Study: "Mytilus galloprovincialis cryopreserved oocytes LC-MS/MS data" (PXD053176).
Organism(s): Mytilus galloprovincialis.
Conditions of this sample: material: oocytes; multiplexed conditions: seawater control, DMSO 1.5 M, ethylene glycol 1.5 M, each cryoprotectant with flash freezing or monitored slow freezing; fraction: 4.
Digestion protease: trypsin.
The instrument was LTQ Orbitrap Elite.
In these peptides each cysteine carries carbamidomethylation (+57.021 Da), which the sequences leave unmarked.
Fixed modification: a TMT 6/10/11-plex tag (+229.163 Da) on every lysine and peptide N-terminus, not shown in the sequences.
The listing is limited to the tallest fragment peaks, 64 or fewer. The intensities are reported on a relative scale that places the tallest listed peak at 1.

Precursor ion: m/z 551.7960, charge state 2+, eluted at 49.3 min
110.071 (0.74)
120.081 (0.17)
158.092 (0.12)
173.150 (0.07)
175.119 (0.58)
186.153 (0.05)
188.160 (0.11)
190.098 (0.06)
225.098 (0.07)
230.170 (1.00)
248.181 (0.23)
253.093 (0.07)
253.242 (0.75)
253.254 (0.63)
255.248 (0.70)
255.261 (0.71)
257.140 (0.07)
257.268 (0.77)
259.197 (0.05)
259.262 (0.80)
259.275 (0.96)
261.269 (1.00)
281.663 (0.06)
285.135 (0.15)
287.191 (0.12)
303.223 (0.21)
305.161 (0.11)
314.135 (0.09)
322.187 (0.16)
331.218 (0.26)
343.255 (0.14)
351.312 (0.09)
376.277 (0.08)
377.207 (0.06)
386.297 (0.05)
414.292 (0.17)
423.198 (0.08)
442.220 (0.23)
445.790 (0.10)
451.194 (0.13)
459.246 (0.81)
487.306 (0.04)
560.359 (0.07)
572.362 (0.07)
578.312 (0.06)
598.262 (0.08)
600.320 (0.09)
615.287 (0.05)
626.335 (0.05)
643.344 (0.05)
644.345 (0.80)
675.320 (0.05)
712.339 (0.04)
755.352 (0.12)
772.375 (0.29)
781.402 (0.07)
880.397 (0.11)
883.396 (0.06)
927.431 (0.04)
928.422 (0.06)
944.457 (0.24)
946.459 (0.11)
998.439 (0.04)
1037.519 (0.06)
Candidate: TPTDHFR
Posterior probability: 98%
Alternatives: none
Modified residues: only the fixed ones; Chemical formula: C46[13C]4H76N13[15N]O14; Theoretical neutral mass: 1101.5770 Da; Precursor mass error: +0.4 ppm; Matched intensity: 39%; Backbone bonds with an ion: 5 of 6; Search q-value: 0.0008; From protein: phosphoenolpyruvate mutase (MGAL_10B037203, A0A8B6HP01); Residues: 256-262; Protein's organism: Mytilus galloprovincialis; Precursor neutral mass: 1101.577 Da; Residues whose order the peaks leave open: T3-D4
Peak assignments:
110.071 → Imm-H
120.081 → Imm-F
158.092 → y1-17
175.119 → y1
230.170 → whole tag
303.223 → a1
305.161 → y2-17
314.135 → int PTD
322.187 → y2
331.218 → b1
442.220 → y3-17
451.194 → int PTDH
459.246 → y3
598.262 → int PTDHF
626.335 → b4-18
644.345 → b4
675.320 → y5
755.352 → y6-17
772.375 → y6
781.402 → b5